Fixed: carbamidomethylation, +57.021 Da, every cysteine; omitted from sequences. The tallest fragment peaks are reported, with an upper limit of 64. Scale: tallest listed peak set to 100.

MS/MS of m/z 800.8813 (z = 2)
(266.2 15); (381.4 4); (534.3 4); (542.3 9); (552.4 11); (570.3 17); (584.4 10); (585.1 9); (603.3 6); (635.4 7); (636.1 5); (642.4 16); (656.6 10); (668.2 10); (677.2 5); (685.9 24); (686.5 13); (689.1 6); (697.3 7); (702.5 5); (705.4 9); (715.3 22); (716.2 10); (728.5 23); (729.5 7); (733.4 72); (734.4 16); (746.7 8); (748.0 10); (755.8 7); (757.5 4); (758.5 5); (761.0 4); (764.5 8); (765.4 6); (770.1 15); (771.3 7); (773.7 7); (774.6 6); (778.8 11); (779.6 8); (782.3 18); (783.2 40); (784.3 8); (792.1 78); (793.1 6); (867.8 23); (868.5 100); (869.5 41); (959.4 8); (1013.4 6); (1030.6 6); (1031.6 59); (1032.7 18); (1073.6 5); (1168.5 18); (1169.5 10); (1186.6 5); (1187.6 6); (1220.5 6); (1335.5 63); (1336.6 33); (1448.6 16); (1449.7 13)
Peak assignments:
266.2 → y2
381.4 → y3
642.4 → y5
868.5 → y7
1031.6 → y8
1168.5 → y9
585.1 → y9²⁺
635.4 → y10²⁺
685.9 → y11²⁺
570.3 → b5
733.4 → b6
959.4 → b8
1073.6 → b9
1220.5 → b10
1335.5 → b11
1448.6 → b12
552.4 → b5-H2O
715.3 → b6-H2O
542.3 → a5
792.1 → parent-H2O²⁺
716.2 → b6-H2O isotope
734.4 → b6 isotope
869.5 → y7 isotope
1032.7 → y8 isotope
1169.5 → y9 isotope
1336.6 → b11 isotope
1449.7 → b12 isotope
Leading candidate: TETTHYPENFDLK[Label:13C(6)]
Confidence: high, 99%
Chemical formula: C65[13C]6H103N17O25
Theoretical neutral mass: 1599.7512 Da
Error: -2.0 ppm
Backbone bonds with an ion: 10 of 12
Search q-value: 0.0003
Organism: Mus musculus
Precursor neutral mass: 1599.748 Da
Order not fixed by the main ion series: T1-E2, P7-E8

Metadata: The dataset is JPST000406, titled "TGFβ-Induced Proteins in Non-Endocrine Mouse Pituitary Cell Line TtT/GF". Species: Mus musculus. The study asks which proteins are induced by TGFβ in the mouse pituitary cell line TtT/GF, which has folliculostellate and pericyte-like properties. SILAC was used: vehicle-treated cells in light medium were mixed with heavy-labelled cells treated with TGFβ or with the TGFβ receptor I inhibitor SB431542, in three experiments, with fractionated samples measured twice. Experimental condition: strain: TtT/GF; material: cultured cells; silac mix: vehicle (light) and SB431542 TGFβ receptor I inhibitor (heavy); fraction: fraction 4. The protein sample was treated with trypsin for digestion. These spectra were measured on LTQ Orbitrap. MS2 resolution: low (0.5 m/z tolerance).